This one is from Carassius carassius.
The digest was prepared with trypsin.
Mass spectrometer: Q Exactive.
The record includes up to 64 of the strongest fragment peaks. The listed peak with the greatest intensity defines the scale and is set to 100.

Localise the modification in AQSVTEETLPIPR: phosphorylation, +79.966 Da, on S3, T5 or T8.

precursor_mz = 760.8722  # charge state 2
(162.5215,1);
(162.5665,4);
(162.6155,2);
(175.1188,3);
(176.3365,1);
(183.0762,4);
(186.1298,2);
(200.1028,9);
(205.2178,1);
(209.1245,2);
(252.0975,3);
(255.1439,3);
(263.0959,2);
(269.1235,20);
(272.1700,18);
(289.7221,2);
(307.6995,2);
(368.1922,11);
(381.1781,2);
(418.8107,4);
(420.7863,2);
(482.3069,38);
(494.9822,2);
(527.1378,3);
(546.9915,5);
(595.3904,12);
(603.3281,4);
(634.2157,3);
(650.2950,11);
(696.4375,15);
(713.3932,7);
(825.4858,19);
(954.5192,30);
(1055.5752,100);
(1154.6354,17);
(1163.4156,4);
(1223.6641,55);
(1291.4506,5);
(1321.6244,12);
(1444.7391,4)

S3 fits y9 at 1055.5752 and y10 at 1154.6354; the alternative, T5, fails to. Supporting ion data: y7 at 825.4858, y8 at 954.5192 and y9 at 1055.5752. Fit: S3, not T8. The site turns out to be S3: AQS[+79.9663]VTEETLPIPR.

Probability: 0.99
Peak assignments: 175.1188 [y1] | 272.1700 [y2] | 482.3069 [y4] | 595.3904 [y5] | 696.4375 [y6] | 825.4858 [y7] | 954.5192 [y8] | 1055.5752 [y9] | 1154.6354 [y10] | 1321.6244 [y11] | 200.1028 [b2] | 255.1439 [y2-NH3] | 1223.6641 [y11-H3PO4] | 183.0762 [b2-NH3] | 269.1235 [b3-H3PO4] | 368.1922 [b4-H3PO4]